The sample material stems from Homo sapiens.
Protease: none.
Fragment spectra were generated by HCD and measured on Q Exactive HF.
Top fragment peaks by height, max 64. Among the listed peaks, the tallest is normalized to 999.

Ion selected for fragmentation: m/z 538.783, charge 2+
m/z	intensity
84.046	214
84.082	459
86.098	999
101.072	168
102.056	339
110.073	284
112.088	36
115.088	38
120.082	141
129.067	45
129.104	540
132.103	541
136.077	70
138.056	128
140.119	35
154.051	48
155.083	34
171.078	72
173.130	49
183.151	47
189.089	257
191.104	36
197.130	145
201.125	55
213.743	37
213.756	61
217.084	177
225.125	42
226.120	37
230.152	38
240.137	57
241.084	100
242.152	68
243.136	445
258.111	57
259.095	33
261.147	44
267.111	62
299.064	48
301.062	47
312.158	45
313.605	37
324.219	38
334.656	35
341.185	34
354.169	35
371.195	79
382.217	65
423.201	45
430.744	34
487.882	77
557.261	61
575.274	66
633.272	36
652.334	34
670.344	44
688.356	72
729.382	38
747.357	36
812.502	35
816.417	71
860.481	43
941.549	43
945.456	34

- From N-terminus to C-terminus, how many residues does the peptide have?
  It contains 9 residues.

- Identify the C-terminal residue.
  It is leucine or isoleucine (L/I).

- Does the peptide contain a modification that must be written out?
  Negative.

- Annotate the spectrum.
  132.10 = y1 +L, 261.15 = y2 +E, 575.27 = b5, 688.36 = b6 +L, 816.42 = b7 +Q, 945.46 = b8 +E, 243.14 = y2-H2O, 371.20 = y3-H2O, 240.14 = b2-H2O, 557.26 = b5-H2O, 670.34 = b6-H2O, 230.15 = a2, 84.05 = Imm-E-H2O, 84.08 = Imm-K-NH3, 86.10 = Imm-L/I, 101.07 = Imm-Q, 102.06 = Imm-E

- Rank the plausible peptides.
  {"KEESTLQEL": 0.99}